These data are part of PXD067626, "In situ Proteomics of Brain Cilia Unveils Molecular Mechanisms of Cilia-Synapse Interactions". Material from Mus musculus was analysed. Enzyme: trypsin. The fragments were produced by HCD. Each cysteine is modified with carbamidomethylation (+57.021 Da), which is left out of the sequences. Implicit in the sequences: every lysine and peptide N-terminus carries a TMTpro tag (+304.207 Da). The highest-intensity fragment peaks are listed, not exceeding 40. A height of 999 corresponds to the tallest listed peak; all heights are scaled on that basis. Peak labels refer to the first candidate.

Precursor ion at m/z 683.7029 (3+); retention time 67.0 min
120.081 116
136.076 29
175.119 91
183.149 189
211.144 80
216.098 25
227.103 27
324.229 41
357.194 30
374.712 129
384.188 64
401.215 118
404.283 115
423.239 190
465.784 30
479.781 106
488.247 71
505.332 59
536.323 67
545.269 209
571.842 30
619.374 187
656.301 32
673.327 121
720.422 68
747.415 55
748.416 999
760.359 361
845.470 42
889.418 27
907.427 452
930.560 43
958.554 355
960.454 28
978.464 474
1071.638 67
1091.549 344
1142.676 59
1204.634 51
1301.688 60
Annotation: 175.119: y1 +R, 401.215: y3 +PE, 488.247: y4 +S, 545.269: y5 +G, 673.327: y6 +Q, 760.359: y7 +S, 907.427: y8 +F, 978.464: y9 +A, 1091.549: y10 +L, 1204.634: y11 +I, 1301.688: y12 +P, 404.283: b1 +V, 505.332: b2 +T, 619.374: b3 +N, 748.416: b4 +E, 845.470: b5 +P, 958.554: b6 +I, 1071.638: b7 +L, 1142.676: b8 +A, 384.188: y3-17, 656.301: y6-17, 889.418: y8-18, 960.454: y9-18, 720.422: a4, 930.560: a6, 183.149: PI-28 internal, 211.144: PI internal, 216.098: TN internal, 227.103: EP internal, 324.229: PIL internal, 120.081: imm F
Assignment: VTNEPILAFSQGSPER
Confidence: almost certain
Modified residues: only the fixed ones; Elemental formula: C84[13C]7H146N22[15N]2O29; Explained intensity: 88%; Bonds covered: 14 of 15; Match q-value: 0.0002; Organism: Mus musculus